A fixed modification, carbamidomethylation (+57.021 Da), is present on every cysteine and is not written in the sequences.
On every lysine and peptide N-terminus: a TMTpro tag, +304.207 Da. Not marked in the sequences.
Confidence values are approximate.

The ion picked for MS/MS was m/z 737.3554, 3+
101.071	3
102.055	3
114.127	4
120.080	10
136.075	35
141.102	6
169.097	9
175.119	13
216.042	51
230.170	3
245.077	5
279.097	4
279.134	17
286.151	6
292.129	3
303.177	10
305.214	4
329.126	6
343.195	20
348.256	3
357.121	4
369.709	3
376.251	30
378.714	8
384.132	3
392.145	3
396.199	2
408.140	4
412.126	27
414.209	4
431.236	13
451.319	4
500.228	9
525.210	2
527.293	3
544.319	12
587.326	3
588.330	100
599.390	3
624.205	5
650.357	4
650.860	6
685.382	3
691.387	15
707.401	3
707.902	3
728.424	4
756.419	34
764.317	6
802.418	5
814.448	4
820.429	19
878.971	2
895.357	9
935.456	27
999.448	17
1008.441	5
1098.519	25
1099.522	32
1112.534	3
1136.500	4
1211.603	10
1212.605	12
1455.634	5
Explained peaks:
mz,ion
101.07,immonium Q
102.06,immonium E
120.08,immonium F
136.08,immonium Y
141.10,internal PA-CO
169.10,internal PA
175.12,y1
216.04,immonium Y(ph)
245.08,internal DE
279.10,internal YD
286.15,y2-NH3
303.18,y2
305.21,whole tag
329.13,internal Y[Phospho]I-CO
348.26,a1
357.12,internal Y[Phospho]I
376.25,b1
392.15,internal DEF
408.14,internal YDE
412.13,internal PAY[Phospho]
414.21,y3-NH3
431.24,y3
525.21,internal PAY[Phospho]I
527.29,y4-NH3
544.32,y4
588.33,b3
624.21,internal PDPAY[Phospho]
685.38,b4
691.39,y5
728.42,a5
756.42,b5
802.42,y6-H2O
820.43,y6
935.46,y7
999.45,b6
1098.52,y8
1099.52,y8 iso1
1112.53,b7
1211.60,y9
1212.61,y9 iso1
Matches:
1. APDPAY[Phospho]IYDEFLQQR (almost certain, 99%)
Mods: phosphorylation on Y6
Formula: C92[13C]7H146N21[15N]2O32P
Theoretical neutral mass: 2209.0417 Da
Mass error: +1.2 ppm
Explained intensity: 81%
Backbone bonds with an ion: 13 of 14
Protein: Genetic suppressor element 1 (GSE1, Q14687)
Precursor neutral mass: 2209.044 Da
Stretches of unproven order: P2-D3

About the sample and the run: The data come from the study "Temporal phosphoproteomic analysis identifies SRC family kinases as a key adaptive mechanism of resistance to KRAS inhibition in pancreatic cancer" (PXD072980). The specimen is from Homo sapiens. Conditions of this sample: strain: Panc 04.03; material: pancreatic cancer cells. Digestion: trypsin. The mass spectrometer used was Orbitrap Exploris 480, with HCD as the fragmentation method.